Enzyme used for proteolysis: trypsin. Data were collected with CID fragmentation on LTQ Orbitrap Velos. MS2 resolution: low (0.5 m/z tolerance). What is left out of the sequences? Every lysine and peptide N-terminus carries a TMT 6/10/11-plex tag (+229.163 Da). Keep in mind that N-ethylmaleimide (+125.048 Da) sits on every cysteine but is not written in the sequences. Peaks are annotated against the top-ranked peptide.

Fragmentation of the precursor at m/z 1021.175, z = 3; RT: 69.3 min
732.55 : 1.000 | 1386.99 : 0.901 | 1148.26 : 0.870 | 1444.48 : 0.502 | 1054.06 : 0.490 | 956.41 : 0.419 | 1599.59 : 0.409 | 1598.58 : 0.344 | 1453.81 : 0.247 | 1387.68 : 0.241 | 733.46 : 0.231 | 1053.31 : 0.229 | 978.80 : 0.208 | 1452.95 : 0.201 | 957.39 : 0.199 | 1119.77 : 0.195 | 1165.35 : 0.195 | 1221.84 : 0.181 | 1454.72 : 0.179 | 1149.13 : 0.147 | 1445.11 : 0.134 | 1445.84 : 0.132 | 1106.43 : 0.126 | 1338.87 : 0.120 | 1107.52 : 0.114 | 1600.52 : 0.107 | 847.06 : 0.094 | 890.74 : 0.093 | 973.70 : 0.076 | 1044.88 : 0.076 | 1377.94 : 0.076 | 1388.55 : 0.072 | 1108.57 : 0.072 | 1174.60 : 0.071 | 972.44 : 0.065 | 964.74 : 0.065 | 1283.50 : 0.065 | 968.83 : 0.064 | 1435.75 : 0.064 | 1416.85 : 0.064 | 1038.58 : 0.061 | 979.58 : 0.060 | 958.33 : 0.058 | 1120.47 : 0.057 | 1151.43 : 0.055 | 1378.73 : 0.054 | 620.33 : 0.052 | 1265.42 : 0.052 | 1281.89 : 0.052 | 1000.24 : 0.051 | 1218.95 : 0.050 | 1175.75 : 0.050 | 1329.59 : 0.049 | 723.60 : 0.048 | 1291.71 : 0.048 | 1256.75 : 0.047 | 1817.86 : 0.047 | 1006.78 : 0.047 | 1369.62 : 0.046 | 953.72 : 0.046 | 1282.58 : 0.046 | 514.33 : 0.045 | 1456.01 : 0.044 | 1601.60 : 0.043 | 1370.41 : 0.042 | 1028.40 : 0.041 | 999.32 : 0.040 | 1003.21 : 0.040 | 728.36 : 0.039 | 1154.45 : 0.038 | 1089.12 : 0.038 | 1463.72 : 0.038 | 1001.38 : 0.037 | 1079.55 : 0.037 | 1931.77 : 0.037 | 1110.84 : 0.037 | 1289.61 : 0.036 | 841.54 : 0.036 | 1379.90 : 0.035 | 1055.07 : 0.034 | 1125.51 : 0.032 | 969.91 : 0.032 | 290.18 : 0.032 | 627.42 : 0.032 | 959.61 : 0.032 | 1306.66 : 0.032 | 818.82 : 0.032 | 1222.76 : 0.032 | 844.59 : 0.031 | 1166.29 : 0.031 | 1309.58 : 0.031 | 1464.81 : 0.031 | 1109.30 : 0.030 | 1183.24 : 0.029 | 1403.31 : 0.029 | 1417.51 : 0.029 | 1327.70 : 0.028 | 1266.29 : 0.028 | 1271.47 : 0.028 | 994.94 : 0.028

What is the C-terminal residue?
The residue is arginine (R).

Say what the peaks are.
y2+ +DR at 290.18; y6+ at 620.33; y10+ at 1106.43; y11+ +K at 1463.72; y11++ at 732.55; y14++ +GGD at 847.06; y15++ +S at 890.74; y17++ +YY at 1053.31; y21++ at 1338.87; b4+ at 728.36; b5+ +I at 841.54; b6+ +D at 956.41; b7+ +Y at 1119.77; b8+ +Y at 1282.58; b9+ +S at 1369.62; b12+ +GGD at 1598.58; b13++ +K at 978.80; b16++ +PYL at 1165.35; b17++ +I at 1221.84; b21++ at 1386.99; b22++ +D at 1444.48; b6+ M+1 at 957.39; y11+ M+1 at 1464.81; b12+ M+1 at 1599.59

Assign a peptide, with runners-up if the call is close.
GVNCIDYYSGGDKPYLISGADDR
Match confidence: confident, 99%

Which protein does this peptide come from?
Coatomer subunit beta' (Copb2, O55029), residues 187 to 209.

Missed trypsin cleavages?
No missed sites.

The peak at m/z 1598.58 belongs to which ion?
Peak at m/z 1598.58, assigned b12+: the first 12 residues (GVNCIDYYSGGD), charge 1+.